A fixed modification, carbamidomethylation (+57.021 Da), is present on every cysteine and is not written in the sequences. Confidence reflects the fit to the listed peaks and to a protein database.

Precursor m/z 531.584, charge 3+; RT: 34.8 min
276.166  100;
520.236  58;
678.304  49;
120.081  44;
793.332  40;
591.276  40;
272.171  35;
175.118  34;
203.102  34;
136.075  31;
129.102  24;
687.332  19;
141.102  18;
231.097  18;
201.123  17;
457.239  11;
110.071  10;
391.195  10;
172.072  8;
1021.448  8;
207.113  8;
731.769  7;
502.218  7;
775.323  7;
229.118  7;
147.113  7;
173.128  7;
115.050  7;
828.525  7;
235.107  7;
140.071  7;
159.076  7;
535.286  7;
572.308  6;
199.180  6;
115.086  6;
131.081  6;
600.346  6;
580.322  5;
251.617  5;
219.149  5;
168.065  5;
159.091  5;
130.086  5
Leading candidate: TEK(+114.04)VDLDSAEDTR - 99%
Formula: C63H105N19O29 | Theoretical neutral mass: 1591.7326 Da | Intensity explained: 64% | Cleavages seen: 10 of 12 | Source protein: DENN domain-containing protein 4C (Dennd4c, A6H8H2)
What each peak is: 131.081 -> int. SA-CO; 159.076 -> int. SA; 175.118 -> y1; 201.123 -> int. DL-CO; 203.102 -> a2; 229.118 -> int. DL; 231.097 -> b2; 251.617 -> y4-H2O^2+; 276.166 -> y2; 391.195 -> y3; 457.239 -> int. K(+114.04)VD; 502.218 -> y4-H2O; 520.236 -> y4; 572.308 -> b4; 591.276 -> y5; 678.304 -> y6; 687.332 -> b5; 775.323 -> y7-H2O; 793.332 -> y7; 1021.448 -> y9

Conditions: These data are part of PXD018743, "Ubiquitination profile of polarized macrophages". The sample material stems from Mus musculus. Experimental condition: material: macrophages; treatment: interleukin-4; extract: K-ε-GG ubiquitin remnant peptide enrichment. Proteolysis was carried out with trypsin. Instrument and fragmentation method: Q Exactive, HCD.